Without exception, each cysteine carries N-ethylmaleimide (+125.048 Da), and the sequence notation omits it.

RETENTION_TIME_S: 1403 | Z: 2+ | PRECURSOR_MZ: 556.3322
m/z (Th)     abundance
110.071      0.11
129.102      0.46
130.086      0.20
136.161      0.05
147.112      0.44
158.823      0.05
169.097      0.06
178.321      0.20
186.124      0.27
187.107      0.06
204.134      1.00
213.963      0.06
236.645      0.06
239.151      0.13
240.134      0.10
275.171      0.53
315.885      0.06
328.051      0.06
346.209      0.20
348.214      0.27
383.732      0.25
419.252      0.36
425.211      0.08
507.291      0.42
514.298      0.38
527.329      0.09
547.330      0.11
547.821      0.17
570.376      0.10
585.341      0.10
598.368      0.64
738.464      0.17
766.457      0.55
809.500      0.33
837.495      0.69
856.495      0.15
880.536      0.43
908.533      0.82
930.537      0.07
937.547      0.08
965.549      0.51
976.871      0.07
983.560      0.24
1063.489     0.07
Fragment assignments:
m/z 147.112: y1
m/z 204.134: y2
m/z 275.171: y3
m/z 346.209: y4
m/z 514.298: y6
m/z 585.341: y7
m/z 856.495: y10
m/z 527.329: b5
m/z 598.368: b6
m/z 348.214: b7++
m/z 766.457: b8
m/z 383.732: b8++
m/z 837.495: b9
m/z 419.252: b9++
m/z 908.533: b10
m/z 965.549: b11
m/z 129.102: y1-H2O
m/z 130.086: y1-NH3
m/z 186.124: y2-H2O
m/z 187.107: y2-NH3
m/z 239.151: b2-NH3
m/z 570.376: a6
m/z 738.464: a8
m/z 809.500: a9
m/z 880.536: a10
m/z 547.330: parent-H2O++
m/z 547.821: parent-NH3++
m/z 169.097: int AP
m/z 240.134: int APA
Best hit: VRASLAPAAAGK (99%)
Chemical formula: C48H86N16O14 | Theoretical neutral mass: 1110.6509 Da | Mass error: -1.0 ppm | Explained intensity: 85% | From protein: U3 small nucleolar RNA-associated protein 10 (FGENESH: predicted gene_13.77, A0A0K3CT51) | Residues: 928-939 | Protein's organism: Rhodotorula toruloides | Precursor neutral mass: 1110.650 Da | Order taken from the database: V1-R2, A3-L5

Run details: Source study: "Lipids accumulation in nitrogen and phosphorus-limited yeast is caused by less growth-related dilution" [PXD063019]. Species listed for the study: Yarrowia lipolytica and Rhodotorula toruloides. Experimental condition: strain: IFO0880; material: cells; method: label-free data-dependent acquisition, Orbitrap Fusion Lumos. Proteolysis: trypsin. Fragmented by HCD.